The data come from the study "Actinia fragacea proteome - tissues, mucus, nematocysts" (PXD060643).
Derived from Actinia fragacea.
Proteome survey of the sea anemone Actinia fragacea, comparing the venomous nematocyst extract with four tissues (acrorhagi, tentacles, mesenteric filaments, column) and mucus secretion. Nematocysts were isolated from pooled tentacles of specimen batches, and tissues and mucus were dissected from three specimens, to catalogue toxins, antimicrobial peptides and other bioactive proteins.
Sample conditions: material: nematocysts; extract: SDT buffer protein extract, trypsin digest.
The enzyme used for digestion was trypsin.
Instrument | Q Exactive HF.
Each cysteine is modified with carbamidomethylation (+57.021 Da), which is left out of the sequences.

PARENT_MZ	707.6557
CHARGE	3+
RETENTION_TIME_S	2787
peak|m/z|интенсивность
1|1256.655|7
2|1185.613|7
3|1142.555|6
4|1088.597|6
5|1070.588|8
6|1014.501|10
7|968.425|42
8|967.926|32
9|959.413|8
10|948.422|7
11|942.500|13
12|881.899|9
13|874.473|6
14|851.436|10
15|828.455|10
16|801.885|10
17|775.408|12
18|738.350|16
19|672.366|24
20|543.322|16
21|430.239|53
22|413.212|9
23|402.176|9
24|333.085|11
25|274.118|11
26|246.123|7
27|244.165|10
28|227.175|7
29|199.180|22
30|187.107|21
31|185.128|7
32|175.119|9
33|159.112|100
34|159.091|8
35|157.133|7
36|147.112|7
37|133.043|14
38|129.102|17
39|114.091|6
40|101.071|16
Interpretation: SVGDCWCADKNGVEIPGTR
Confidence: 0.99
Mods: only the fixed ones
Elemental formula: C87H137N27O31S2
Calculated mass: 2119.9415 Da
Precursor error: +1.8 ppm
Share of listed intensity explained: 68%
Backbone bonds with an ion: 12 of 18
Protein match: Uncharacterized protein LOC116307005 (LOC116307005, A0A6P8J4T9)
Observed mass: 2119.945 Da
Order not shown by the fragments: S1-V2, G3-D4, W6-C7, G12-V13, P16-T18
Assignments:
175.12  y(1)
430.24  y(4)
543.32  y(5)
672.37  y(6)
828.46  y(8)
942.50  y(9)
1070.59  y(10)
1185.61  y(11)
1256.66  y(12)
801.89  y(14)²⁺
881.90  y(15)²⁺
967.93  y(17)²⁺
187.11  b(2)
413.21  y(4)-NH3
959.41  y(17)-NH3²⁺
159.11  a(2)
333.09  int. GDC
133.04  immonium C(cam)
159.09  immonium W
968.43  y(17)²⁺ iso1